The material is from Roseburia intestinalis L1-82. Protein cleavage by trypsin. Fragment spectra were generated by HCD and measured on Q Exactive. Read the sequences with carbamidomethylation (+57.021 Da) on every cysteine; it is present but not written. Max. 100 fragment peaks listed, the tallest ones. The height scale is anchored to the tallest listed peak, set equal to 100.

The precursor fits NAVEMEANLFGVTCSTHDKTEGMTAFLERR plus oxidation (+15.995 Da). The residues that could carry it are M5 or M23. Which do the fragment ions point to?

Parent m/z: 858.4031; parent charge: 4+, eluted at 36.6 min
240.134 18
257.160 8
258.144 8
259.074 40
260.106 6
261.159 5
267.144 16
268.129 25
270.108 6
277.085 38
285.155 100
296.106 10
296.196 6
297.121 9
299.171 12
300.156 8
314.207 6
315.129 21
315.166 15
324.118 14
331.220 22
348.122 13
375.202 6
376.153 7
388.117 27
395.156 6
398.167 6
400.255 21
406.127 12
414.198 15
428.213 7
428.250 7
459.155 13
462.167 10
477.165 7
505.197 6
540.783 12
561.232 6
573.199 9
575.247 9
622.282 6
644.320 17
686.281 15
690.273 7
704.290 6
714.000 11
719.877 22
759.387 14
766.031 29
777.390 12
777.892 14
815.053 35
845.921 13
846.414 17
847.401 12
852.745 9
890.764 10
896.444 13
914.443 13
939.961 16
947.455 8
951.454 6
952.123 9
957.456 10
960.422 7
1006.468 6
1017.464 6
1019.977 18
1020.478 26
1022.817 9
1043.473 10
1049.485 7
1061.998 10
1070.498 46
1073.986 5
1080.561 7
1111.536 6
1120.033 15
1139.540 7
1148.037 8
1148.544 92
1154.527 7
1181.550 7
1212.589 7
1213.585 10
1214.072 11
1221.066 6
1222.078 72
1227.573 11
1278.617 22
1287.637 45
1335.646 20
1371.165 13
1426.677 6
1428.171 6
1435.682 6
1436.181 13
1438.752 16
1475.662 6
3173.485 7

The observation of y18^2 at 1070.498, y20^2 at 1148.544 and y21^2 at 1222.078 is consistent with M5 and inconsistent with M23. NAVEM[Oxidation]EANLFGVTCSTHDKTEGMTAFLERR, modified at M5.

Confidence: 0.99
Labelled peaks: {"331.220": "y2", "1080.561": "y9", "540.783": "y9^2", "1438.752": "y12", "719.877": "y12^2", "777.390": "y13^2", "845.921": "y14^2", "896.444": "y15^2", "939.961": "y16^2", "1019.977": "y17^2", "1070.498": "y18^2", "714.000": "y18^3", "1120.033": "y19^2", "1148.544": "y20^2", "766.031": "y20^3", "1222.078": "y21^2", "815.053": "y21^3", "1278.617": "y22^2", "852.745": "y22^3", "1335.646": "y23^2", "890.764": "y23^3", "1371.165": "y24^2", "914.443": "y24^3", "1435.682": "y25^2", "957.456": "y25^3", "1006.468": "y26^3", "1049.485": "y27^3", "285.155": "b3", "414.198": "b4", "561.232": "b5", "690.273": "b6", "1139.540": "y20-H2O^2", "1426.677": "y25-H2O^2", "267.144": "b3-H2O", "268.129": "b3-NH3", "257.160": "a3", "240.134": "GVT-H2O internal", "258.144": "GVT internal", "259.074": "EM[Oxidation]-H2O internal", "261.159": "LF internal", "277.085": "EM[Oxidation] internal", "297.121": "EAN-H2O internal", "299.171": "ANL internal", "300.156": "AVE internal", "315.129": "EAN internal", "348.122": "M[Oxidation]EA internal", "375.202": "NLF internal", "376.153": "VEM[Oxidation] internal", "388.117": "EM[Oxidation]E-H2O internal", "406.127": "EM[Oxidation]E internal", "428.213": "EANL internal", "462.167": "M[Oxidation]EAN internal", "477.165": "EM[Oxidation]EA internal", "505.197": "VEM[Oxidation]E internal", "777.892": "y13^2 13C", "1020.478": "y17^2 13C", "1436.181": "y25^2 13C"}